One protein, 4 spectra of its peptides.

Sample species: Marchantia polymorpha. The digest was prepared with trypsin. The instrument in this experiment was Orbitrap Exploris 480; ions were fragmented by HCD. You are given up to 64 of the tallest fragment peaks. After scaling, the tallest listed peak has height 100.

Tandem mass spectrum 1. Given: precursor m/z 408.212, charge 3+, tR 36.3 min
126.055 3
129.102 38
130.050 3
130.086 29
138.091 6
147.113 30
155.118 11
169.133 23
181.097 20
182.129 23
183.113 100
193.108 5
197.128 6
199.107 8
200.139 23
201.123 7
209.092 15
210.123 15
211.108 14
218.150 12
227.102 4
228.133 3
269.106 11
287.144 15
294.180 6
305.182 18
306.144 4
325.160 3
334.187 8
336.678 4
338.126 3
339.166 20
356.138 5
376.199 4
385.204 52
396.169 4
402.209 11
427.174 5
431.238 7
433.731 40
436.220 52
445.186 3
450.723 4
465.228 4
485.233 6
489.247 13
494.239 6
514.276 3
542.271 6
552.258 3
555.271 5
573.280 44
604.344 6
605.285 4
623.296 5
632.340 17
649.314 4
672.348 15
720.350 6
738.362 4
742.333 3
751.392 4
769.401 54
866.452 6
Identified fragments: 147.113 is y1 +K; 218.150 is y2 +A; 305.182 is y3 +S; 436.220 is y4 +M; 573.280 is y5 +H; 287.144 is y5++; 672.348 is y6 +V; 336.678 is y6++; 769.401 is y7 +P; 385.204 is y7++; 866.452 is y8 +P; 433.731 is y8++; 228.133 is b2 +QV; 129.102 is y1-H2O; 130.086 is y1-NH3; 201.123 is y2-NH3; 555.271 is y5-H2O; 751.392 is y7-H2O; 376.199 is y7-H2O++; 489.247 is y9-H2O++; 210.123 is b2-H2O; 211.108 is b2-NH3; 339.166 is b3-H2O; 632.340 is b6-H2O; 450.723 is b8-H2O++; 494.239 is b9-H2O++; 200.139 is a2; 402.209 is parent-H2O+++; 169.133 is int. PV-CO; 197.128 is int. PV; 199.107 is int. EP-CO; 209.092 is int. EP-H2O; 227.102 is int. EP; 269.106 is int. HM; 294.180 is int. PPV; 334.187 is int. PVH; 338.126 is int. HMS-H2O; 356.138 is int. HMS; 427.174 is int. HMSA; 431.238 is int. PPVH; 465.228 is int. PVHM; 552.258 is int. PVHMS; 623.296 is int. PVHMSA; 649.314 is int. PPVHMS
Assignment: QVEPPVHMSAK (99%)

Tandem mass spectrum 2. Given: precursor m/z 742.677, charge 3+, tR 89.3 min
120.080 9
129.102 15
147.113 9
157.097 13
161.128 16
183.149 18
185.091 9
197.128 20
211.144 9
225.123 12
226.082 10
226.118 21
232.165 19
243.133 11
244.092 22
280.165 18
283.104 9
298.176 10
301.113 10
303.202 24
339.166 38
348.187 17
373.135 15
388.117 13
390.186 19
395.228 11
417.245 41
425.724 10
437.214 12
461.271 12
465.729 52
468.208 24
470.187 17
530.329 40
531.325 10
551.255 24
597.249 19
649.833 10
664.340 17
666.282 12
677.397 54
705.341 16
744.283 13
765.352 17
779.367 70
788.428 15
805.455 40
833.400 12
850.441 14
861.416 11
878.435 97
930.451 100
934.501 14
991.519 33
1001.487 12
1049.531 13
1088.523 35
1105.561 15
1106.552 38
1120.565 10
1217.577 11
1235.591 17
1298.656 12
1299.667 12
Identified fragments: 147.113 is y1 +K; 348.187 is y3 +SN; 461.271 is y4 +I; 705.341 is y6 +ED; 833.400 is y7 +Q; 930.451 is y8 +P; 465.729 is y8++; 1001.487 is y9 +A; 1088.523 is y10 +S; 1298.656 is y12 +PL; 649.833 is y12++; 225.123 is b2 +[Gln->pyro-Glu]-QL; 339.166 is b3 +N; 468.208 is b4 +E; 597.249 is b5 +E; 744.283 is b6 +M[Oxidation]; 129.102 is y1-H2O; 197.128 is a2; 280.165 is int. SPL-H2O; 298.176 is int. SPL; 373.135 is int. NEE; 395.228 is int. PSPL; 470.187 is int. PQED; 1299.667 is y12 M+1
Assignment: [Gln->pyro-Glu]-QLNEEM[Oxidation]PSPLSAPQEDISNK (99%)

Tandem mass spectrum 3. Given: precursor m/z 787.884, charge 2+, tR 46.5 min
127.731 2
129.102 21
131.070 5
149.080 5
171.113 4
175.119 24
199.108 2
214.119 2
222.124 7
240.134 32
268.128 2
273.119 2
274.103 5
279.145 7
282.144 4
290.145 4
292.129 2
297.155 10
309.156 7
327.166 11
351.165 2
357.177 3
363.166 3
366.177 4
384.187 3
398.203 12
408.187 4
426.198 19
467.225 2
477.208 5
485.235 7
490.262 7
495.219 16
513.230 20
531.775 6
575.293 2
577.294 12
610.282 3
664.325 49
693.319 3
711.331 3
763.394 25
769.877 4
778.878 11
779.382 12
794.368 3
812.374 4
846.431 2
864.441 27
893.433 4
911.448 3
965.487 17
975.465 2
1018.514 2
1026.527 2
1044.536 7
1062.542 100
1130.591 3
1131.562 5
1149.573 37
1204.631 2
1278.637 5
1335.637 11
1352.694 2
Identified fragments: 175.119 is y1 +R; 290.145 is y2 +D; 490.262 is y4 +SI; 577.294 is y5 +S; 664.325 is y6 +S; 763.394 is y7 +V; 864.441 is y8 +T; 965.487 is y9 +T; 1062.542 is y10 +P; 531.775 is y10++; 1149.573 is y11 +S; 575.293 is y11++; 1335.637 is y13 +GE; 240.134 is b2 +[Gln->pyro-Glu]-QK; 297.155 is b3 +G; 426.198 is b4 +E; 513.230 is b5 +S; 610.282 is b6 +P; 711.331 is b7 +T; 812.374 is b8 +T; 911.448 is b9 +V; 273.119 is y2-NH3; 846.431 is y8-H2O; 1044.536 is y10-H2O; 1131.562 is y11-H2O; 222.124 is b2-H2O; 279.145 is b3-H2O; 408.187 is b4-H2O; 495.219 is b5-H2O; 693.319 is b7-H2O; 794.368 is b8-H2O; 893.433 is b9-H2O; 398.203 is a4; 485.235 is a5; 778.878 is parent-H2O++; 171.113 is int. PT-CO; 199.108 is int. PT; 274.103 is int. GES; 779.382 is parent-H2O++ M+1
Assignment: [Gln->pyro-Glu]-QKGESPTTVSSSIDR (99%)

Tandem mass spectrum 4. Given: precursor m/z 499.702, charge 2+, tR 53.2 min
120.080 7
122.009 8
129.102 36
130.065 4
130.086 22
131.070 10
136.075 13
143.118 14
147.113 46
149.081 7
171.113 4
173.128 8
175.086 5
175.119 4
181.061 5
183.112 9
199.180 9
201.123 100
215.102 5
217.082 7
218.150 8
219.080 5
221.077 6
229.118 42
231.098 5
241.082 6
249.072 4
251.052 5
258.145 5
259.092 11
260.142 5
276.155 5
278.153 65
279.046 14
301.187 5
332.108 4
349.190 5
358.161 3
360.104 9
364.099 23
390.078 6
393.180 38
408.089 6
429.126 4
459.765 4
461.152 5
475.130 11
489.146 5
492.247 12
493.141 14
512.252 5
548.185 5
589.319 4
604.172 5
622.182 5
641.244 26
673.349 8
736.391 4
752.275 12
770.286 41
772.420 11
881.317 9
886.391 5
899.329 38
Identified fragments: 147.113 is y1 +K; 278.153 is y2 +M; 393.180 is y3 +D; 492.247 is y4 +V; 641.244 is y5 +C[Methylthio]; 770.286 is y6 +E; 899.329 is y7 +E; 229.118 is b2 +VE; 358.161 is b3 +E; 129.102 is y1-H2O; 130.086 is y1-NH3; 260.142 is y2-H2O; 752.275 is y6-H2O; 881.317 is y7-H2O; 489.146 is b4-H2O; 201.123 is a2; 215.102 is int. VD; 221.077 is int. C[Methylthio]V-CO; 231.098 is int. EE-CO; 241.082 is int. EE-H2O; 249.072 is int. C[Methylthio]V; 251.052 is int. EC[Methylthio]-CO; 259.092 is int. EE; 279.046 is int. EC[Methylthio]; 364.099 is int. C[Methylthio]VD; 390.078 is int. EEC[Methylthio]-H2O; 408.089 is int. EEC[Methylthio]; 493.141 is int. EC[Methylthio]VD
Assignment: VEEC[Methylthio]VDMK (99%)

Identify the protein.
Uncharacterized protein (AXG93_773s1860, A0A176WCI0).

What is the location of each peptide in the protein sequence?
VEECVDMK (117-124), QKGESPTTVSSSIDR (290-304), QVEPPVHMSAK (321-331), QLNEEMPSPLSAPQEDISNK (332-351).

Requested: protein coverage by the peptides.
Coverage: 54 of 400 residues, 14%.